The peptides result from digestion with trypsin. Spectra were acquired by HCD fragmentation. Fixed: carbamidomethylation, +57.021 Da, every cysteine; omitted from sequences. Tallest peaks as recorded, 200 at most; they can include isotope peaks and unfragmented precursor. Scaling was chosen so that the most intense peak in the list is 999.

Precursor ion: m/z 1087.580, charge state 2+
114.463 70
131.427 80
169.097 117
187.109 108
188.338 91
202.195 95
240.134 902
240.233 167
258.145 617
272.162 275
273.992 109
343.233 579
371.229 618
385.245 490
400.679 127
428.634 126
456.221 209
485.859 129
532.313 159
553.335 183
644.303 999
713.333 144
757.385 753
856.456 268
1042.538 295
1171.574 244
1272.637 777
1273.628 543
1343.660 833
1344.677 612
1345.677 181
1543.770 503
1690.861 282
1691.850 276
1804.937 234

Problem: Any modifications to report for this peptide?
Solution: No, nothing to report.

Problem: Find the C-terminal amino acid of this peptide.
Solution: K (lysine).

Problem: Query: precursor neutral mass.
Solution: 2173.145 Da, found by subtracting 1.00728 from the m/z and multiplying the difference by 2.

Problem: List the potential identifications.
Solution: VSAIIFSLATEWVISTGHDK, 99%

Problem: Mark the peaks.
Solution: 169.097 is b2-H2O, 187.109 is b2, 240.134 is b3-H2O, 258.145 is b3, 272.162 is SAI internal, 343.233 is a4, 371.229 is b4, 385.245 is SAII internal, 456.221 is y4, 644.303 is y6, 757.385 is y7, 856.456 is y8, 1042.538 is y9, 1171.574 is y10, 1272.637 is y11, 1343.660 is y12, 1543.770 is y14, 1690.861 is y15

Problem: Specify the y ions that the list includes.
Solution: y4, y6, y7, y8, y9, y10, y11, y12, y14 and y15.

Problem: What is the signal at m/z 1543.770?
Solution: Peak at m/z 1543.770, assigned y14: the last 14 residues (SLATEWVISTGHDK), charge 1+.

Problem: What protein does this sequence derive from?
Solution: WD repeat and FYVE domain-containing protein 1 (WDFY1, Q8IWB7), residues 117 to 136.

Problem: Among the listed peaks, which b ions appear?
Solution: b2, b3 and b4.